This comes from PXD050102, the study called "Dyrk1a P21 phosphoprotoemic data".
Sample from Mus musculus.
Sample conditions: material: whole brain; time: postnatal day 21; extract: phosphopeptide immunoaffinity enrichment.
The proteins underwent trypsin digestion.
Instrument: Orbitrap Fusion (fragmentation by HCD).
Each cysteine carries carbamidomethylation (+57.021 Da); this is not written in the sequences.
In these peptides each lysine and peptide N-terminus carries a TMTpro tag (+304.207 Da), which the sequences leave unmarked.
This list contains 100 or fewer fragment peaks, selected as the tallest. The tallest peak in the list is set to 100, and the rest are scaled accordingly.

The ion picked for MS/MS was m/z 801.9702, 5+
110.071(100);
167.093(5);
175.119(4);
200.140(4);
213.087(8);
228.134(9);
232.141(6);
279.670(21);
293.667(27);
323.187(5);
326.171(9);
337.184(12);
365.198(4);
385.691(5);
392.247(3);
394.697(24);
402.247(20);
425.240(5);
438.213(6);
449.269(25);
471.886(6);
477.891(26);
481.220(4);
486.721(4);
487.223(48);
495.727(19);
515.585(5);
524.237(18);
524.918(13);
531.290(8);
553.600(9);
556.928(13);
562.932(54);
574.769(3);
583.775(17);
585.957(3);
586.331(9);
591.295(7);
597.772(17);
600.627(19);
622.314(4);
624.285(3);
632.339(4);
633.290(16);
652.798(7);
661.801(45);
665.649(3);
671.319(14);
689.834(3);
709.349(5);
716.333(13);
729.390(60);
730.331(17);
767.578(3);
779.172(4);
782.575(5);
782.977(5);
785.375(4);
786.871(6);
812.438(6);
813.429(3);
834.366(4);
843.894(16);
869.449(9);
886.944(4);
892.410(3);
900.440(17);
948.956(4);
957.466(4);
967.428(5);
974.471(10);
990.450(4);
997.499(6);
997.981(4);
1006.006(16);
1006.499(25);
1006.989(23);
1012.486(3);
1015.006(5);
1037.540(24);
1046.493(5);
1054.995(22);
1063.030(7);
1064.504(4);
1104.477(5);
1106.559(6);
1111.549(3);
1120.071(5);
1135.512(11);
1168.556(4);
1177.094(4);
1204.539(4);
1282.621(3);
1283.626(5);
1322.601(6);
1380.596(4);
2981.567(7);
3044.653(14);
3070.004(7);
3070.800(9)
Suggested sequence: SGHSDSN(+0.98)GFAGHINLPDLVQQSHS(+79.97)PAGT(+79.97)PTEGLGR
Chance of being right: 90%
Not ruled out: -
Modifications: deamidation on N7, phosphorylation on S24 and phosphorylation on T28
Formula: C157[13C]7H256N48[15N]2O63P2
Error: +3.2 ppm
Bond coverage: 25 of 34
From protein: Traf2 and NCK-interacting protein kinase (Tnik, P83510)
Protein positions: 878-912
Protein's organism: Mus musculus
Neutral mass: 4004.815 Da
Labelled peaks: 110.071 imm(H) | 729.390 y(7) | 562.932 b(14)(3+) | 487.223 b(12)(3+) | 661.801 b(11)(2+) | 293.667 b(3)(2+) | 449.269 b(2) | 1037.540 y(11)-H3PO4 | 394.697 b(5)(2+) | 1054.995 y(20)-H3PO4(2+) | 402.247 y(4) | 600.627 b(15)(3+) | 495.727 b(7)(2+) | 524.237 b(8)(2+) | 730.331 b(12)(2+) | 900.440 b(15)(2+) | 597.772 b(9)(2+) | 843.894 b(14)(2+) | 633.290 b(10)(2+) | 671.319 b(17)(3+) | 524.918 b(13)(3+) | 337.184 b(4)(2+) | 1135.512 y(11) | 869.449 y(9)-H3PO4 | 228.134 internal IN | 326.171 internal LPD | 586.331 b(3) | 213.087 internal PD | 531.290 y(5) | 652.798 b(11)-H2O(2+) | 786.871 b(13)(2+) | 438.213 b(6)(2+) | 232.141 y(2) | 1322.601 b(11) | 385.691 b(5)-H2O(2+) | 425.240 internal PDLV | 967.428 y(9) | 1168.556 y(22)-H3PO4(2+) | 632.339 y(6) | 990.450 b(7) | 481.220 internal QQSH | 200.140 internal IN-CO | 175.119 y(1) | 486.721 b(7)-H2O(2+) | 1204.539 y(12)-H3PO4 | 948.956 b(16)(2+) | 365.198 y(7)(2+) | 624.285 b(10)-H2O(2+) | 392.247 b(1)